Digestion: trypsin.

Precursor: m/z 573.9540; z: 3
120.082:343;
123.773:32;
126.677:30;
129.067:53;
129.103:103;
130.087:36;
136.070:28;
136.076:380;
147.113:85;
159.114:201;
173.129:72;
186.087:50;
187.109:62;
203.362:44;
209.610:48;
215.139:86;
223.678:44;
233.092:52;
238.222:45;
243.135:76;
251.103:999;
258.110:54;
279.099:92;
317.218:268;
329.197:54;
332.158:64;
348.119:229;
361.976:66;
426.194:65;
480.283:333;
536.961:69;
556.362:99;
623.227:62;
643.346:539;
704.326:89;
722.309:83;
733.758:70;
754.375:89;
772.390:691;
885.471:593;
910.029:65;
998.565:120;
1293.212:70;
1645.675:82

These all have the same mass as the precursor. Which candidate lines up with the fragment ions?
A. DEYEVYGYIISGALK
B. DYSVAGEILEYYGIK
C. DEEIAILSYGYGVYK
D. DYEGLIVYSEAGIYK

B; DYSVAGEILEYYGIK. For the b and y ions, the match counts are 1 for A, 10 for B, 1 for C and 3 for D.

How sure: near certain
What each peak is: 147.11 y1; 317.22 y3; 159.11 y3++; 480.28 y4; 643.35 y5; 772.39 y6; 885.47 y7; 998.57 y8; 279.10 b2; 722.31 b7; 129.10 y1-H2O; 130.09 y1-NH3; 754.38 y6-H2O; 348.12 b3-H2O; 251.10 a2; 129.07 int AG; 187.11 int SV; 215.14 int EI-CO; 243.14 int EI; 258.11 int AGE; 136.08 imm Y